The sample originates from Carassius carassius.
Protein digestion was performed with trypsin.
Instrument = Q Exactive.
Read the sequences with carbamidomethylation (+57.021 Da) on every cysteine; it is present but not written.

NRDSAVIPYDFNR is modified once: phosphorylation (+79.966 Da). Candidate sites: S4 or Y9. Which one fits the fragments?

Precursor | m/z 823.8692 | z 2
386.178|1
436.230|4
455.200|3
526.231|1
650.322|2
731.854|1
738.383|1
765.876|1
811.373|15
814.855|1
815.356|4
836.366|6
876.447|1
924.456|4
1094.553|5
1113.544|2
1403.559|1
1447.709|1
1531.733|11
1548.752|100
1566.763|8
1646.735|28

The ions y(6) at 811.373, b(7) at 836.366 and y(9) at 1094.553 fit S4 and not Y9. It is on S4, making the peptide NRDS(ph)AVIPYDFNR.

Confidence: 99%
Peak identities: b(3) at 386.178, y(3) at 436.230, b(4)-H3PO4 at 455.200, b(5)-H3PO4 at 526.231, b(7)-H3PO4 at 738.383, y(6) at 811.373, parent-NH3(2+) at 815.356, b(7) at 836.366, y(7) at 924.456, y(9) at 1094.553, parent at 1646.735